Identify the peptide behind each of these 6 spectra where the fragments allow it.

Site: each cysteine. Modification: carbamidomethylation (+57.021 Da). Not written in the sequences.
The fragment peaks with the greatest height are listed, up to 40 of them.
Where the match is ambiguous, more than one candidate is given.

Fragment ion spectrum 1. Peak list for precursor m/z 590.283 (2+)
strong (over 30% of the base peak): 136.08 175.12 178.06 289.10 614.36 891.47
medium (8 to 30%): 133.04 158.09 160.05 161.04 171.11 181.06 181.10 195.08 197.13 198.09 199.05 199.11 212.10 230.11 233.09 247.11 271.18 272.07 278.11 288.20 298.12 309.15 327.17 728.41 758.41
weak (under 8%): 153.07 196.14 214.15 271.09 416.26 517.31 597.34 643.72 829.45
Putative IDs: not identified

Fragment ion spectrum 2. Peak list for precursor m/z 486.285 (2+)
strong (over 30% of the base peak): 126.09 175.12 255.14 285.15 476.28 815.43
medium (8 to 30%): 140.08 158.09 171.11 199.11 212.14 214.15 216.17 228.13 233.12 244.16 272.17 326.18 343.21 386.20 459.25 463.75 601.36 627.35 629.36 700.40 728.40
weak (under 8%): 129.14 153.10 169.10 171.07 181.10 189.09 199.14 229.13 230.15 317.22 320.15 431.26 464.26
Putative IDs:
* KTPRSGTPK | 25%
What each peak is:
212.14,b2-H2O
230.15,b2
244.16,y2
627.35,b6
728.40,b7

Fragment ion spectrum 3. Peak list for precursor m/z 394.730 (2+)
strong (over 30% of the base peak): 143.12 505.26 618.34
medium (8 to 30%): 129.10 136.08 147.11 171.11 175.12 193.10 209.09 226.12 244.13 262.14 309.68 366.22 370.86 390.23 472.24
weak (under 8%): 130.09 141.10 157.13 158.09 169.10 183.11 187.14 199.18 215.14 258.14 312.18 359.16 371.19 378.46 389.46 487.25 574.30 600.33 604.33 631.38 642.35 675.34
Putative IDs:
* GLIDKDK | 45%
* GLLDKDK | 45%
Leucine and isoleucine cannot be told apart here.
What each peak is for the leading candidate:
129.10,y1-H2O
130.09,y1-NH3
143.12,a2
147.11,y1
171.11,b2
244.13,y2-H2O
262.14,y2
309.68,y5 2+
359.16,int DKD
366.22,y6 2+
390.23,y3
472.24,int IDKD
487.25,y4-H2O
505.26,y4
600.33,y5-H2O
618.34,y5
642.35,b6

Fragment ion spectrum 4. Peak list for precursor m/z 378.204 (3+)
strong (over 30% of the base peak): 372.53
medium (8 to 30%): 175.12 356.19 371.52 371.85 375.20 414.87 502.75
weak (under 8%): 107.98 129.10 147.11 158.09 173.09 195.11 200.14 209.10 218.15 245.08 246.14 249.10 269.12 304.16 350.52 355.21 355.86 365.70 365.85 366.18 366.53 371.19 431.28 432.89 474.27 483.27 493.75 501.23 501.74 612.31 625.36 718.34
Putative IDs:
* KGTKDEVAER | 95%
Formula: C46H81N15O18
Theoretical neutral mass: 1131.5884 Da
Backbone bonds with an ion: 6 of 9
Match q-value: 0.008
What each peak is:
158.09,y1-NH3
175.12,y1
245.08,int DE
304.16,y2
371.19,b7-NH3 2+
372.53,precursor-NH3 3+
375.20,y3
474.27,y4
493.75,y9-H2O 2+
502.75,y9 2+
718.34,y6

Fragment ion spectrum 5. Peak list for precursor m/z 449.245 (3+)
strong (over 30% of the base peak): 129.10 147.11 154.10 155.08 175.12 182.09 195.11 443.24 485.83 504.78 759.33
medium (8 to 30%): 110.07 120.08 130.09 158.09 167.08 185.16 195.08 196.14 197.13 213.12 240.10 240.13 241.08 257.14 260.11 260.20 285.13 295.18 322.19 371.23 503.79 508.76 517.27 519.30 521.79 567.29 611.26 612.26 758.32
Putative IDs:
* IVSKEQGMNLAR | 45%
What each peak is:
158.09,y1-NH3
175.12,y1
185.16,a2
443.24,precursor-H2O 3+
567.29,y10 2+

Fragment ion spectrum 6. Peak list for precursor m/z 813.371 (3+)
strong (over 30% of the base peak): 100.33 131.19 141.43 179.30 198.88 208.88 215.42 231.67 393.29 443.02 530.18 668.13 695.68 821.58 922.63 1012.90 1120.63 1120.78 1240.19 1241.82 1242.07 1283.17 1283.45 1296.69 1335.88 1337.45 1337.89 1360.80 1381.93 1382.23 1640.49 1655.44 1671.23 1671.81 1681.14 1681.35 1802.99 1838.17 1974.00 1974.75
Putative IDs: no reliable match

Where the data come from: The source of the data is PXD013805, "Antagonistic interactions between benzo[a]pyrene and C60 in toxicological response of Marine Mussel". The specimen is from Mytilus galloprovincialis. Experimental condition: material: digestive gland. Digestion of the proteins employed trypsin. The instrument was LTQ Orbitrap Velos.